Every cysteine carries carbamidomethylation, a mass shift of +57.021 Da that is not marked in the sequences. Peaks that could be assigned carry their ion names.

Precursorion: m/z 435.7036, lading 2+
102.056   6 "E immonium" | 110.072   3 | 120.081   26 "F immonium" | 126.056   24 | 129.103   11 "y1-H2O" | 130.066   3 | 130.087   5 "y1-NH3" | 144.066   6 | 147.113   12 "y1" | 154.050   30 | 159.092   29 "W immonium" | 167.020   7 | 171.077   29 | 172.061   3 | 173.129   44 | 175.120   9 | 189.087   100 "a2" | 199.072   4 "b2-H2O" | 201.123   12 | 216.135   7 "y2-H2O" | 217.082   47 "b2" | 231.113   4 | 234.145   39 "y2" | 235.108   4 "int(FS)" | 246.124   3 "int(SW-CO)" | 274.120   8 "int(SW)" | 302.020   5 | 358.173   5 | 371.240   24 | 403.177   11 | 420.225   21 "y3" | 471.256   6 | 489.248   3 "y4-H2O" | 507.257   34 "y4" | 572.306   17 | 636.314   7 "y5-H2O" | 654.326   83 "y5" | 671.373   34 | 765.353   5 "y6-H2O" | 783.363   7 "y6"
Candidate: SEFSWSK
Match confidence: firm
Modified residues: none | Share of listed intensity explained: 62% | Bonds covered: 6 of 6 | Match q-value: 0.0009 | From protein: Myomesin-1 (MYOM1, P52179) | Neutral mass: 869.393 Da | Residues the ladder does not order: none

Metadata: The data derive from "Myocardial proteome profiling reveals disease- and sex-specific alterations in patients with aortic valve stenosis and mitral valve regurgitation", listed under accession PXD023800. The specimen is from Homo sapiens. Sample details: run type: pooled QC; method: Q Exactive HF-X, label-free data-dependent acquisition, unfractionated. Cleavage enzyme: trypsin. Fragmentation was carried out by HCD.